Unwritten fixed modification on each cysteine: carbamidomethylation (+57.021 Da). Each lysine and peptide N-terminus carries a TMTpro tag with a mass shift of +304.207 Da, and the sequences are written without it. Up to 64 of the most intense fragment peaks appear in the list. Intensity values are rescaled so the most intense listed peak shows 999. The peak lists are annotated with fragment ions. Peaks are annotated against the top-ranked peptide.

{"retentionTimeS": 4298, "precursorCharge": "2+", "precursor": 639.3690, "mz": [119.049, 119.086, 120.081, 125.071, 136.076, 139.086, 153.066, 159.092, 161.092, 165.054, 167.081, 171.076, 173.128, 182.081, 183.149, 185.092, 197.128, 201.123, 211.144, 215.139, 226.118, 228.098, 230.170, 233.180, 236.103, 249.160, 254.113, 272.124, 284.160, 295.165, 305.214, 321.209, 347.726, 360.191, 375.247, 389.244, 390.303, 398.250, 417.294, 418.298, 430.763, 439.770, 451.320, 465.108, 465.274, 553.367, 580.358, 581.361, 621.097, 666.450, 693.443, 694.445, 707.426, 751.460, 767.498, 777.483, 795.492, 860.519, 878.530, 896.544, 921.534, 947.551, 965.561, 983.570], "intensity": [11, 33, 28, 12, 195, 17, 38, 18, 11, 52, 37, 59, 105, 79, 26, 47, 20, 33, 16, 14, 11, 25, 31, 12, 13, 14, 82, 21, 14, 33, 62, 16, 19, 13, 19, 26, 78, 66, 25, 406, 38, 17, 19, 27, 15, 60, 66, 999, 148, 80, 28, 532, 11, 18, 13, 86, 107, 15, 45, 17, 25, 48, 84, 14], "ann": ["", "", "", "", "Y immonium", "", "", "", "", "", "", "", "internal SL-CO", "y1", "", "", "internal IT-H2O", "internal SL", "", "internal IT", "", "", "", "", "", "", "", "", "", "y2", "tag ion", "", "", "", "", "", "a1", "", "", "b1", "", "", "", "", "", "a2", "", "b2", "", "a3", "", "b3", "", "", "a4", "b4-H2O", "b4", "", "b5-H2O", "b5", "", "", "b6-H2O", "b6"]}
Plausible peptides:
- LYITTSLY (prob. 99%)
Mods: only the fixed ones
Chemical formula: C55[13C]7H97N9[15N]2O17
Calculated mass: 1276.7239 Da
Error: -0.4 ppm
Bonds covered: 7 of 7
From protein: Methanethiol oxidase (SELENBP1, Q13228)
Location: 399-406
Termini: one end was not made by the enzyme

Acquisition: The origin of the sample is Homo sapiens. PC3 cells treated with gemfibrozil or DMSO, heat-challenged at several temperatures, soluble proteins digested, TMT16 labelled and pooled per temperature, fractionated offline, analysed on a Q Exactive. Experimental condition: strain: PC3; fraction: 17. Digestion: trypsin. The measurements used Q Exactive as the mass spectrometer and HCD for fragmentation.